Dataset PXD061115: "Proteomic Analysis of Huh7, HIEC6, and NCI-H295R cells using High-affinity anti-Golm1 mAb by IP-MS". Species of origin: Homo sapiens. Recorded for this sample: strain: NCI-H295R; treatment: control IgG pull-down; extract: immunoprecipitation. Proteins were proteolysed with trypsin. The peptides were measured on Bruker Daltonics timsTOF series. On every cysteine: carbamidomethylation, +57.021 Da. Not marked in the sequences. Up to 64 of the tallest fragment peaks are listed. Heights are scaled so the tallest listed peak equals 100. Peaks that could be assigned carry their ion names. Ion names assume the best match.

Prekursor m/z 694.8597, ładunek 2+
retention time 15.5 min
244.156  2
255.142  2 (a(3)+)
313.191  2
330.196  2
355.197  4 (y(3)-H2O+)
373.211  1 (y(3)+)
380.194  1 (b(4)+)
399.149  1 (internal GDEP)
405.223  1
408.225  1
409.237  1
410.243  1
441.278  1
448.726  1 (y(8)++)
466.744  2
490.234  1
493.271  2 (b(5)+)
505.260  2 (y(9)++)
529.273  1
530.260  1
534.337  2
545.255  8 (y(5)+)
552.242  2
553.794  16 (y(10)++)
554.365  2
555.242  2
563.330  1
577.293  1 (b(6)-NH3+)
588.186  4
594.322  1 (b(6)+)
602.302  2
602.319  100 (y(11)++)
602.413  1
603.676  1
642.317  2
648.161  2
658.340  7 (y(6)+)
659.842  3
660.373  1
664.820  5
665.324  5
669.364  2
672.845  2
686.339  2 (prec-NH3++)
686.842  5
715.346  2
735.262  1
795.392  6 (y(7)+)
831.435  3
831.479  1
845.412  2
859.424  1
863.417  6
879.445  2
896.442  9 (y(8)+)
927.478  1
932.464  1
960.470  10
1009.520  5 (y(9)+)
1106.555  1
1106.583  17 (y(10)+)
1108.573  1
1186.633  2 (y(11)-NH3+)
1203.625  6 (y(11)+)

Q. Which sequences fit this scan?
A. ANPPITHLGDEPK (99%)

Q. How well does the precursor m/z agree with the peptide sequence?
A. Theory gives m/z 694.8621; the error is then -3.4 ppm.

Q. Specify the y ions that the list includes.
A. y3, y5, y6, y7, y8, y9, y10 and y11.

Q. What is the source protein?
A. Supervillin (SVIL, O95425), residues 1004 to 1016.